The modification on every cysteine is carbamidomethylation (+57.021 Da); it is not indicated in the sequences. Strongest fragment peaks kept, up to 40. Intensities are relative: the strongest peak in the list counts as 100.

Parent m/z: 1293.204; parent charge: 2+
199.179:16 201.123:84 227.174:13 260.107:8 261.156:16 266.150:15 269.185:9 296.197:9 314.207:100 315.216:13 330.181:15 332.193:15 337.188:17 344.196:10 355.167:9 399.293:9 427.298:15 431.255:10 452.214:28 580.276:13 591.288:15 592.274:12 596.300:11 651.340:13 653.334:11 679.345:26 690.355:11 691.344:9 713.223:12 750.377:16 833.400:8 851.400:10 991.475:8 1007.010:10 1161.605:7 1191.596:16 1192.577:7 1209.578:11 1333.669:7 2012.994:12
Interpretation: TVLIFPPAADQVATGTVTIVCVANK (prob. 90%)
Modified residues: only the fixed ones
Intensity explained: 59%
Bonds covered: 8 of 24
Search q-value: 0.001
Measured neutral mass: 2584.393 Da
Specificity: one end was not made by the enzyme
Peak labels:
261.16  y2
332.19  y3
431.26  y4
591.29  y5
690.36  y6
201.12  b2
314.21  b3
427.30  b4
296.20  b3-H2O
199.18  internal-LI-CO
227.17  internal-LI
260.11  internal-VC
266.15  internal-PPA
337.19  internal-PPAA
452.21  internal-PPAAD
580.28  internal-PPAADQ

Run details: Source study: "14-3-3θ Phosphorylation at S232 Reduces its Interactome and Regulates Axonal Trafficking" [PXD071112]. Source organism: Mus musculus. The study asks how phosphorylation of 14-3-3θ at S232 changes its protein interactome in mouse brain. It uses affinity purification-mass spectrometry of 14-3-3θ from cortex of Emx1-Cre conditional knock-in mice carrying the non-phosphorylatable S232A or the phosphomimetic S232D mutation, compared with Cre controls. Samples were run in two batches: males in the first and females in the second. Digestion was done with trypsin. Mass spectrometer LTQ Orbitrap Velos, fragmentation HCD.